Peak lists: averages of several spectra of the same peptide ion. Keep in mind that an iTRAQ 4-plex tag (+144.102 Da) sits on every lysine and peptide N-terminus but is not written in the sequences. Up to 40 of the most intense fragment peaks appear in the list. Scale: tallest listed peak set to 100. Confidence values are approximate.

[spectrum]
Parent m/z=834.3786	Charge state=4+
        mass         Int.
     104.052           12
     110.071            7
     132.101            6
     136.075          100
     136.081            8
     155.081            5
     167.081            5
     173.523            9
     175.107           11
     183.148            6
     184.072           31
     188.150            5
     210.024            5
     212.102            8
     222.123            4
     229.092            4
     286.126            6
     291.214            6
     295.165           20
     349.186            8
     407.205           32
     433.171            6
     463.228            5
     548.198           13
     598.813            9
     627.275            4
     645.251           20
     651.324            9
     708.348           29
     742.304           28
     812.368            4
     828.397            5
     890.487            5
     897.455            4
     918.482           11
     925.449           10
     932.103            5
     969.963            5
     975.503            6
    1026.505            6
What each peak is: 104.052 is Imm-M | 110.071 is Imm-H | 132.101 is y1 | 136.075 is Imm-Y | 155.081 is GP internal | 212.102 is PN internal | 295.165 is y2 | 349.186 is PPGP internal | 407.205 is b2 | 433.171 is PGYD internal | 463.228 is PDHL internal | 548.198 is PGYDD internal | 627.275 is PPPGYD internal | 645.251 is PPGYDD internal | 651.324 is b4 | 708.348 is b5 | 890.487 is a7 | 918.482 is b7 | 975.503 is b8
Call: FDPFGPIGTS[Phospho]PPGPNPDHLPPPGYDDMYL
Estimated confidence: moderate, 70%
Other contenders: FDPFGPIGTSPPGPNPDHLPPPGY[Phospho]DDMYL - very weak, 10%; FDPFGPIGT[Phospho]SPPGPNPDHLPPPGYDDMYL - very weak, 5%

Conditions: The sample under study is from Plasmodium falciparum. Fragmented by HCD.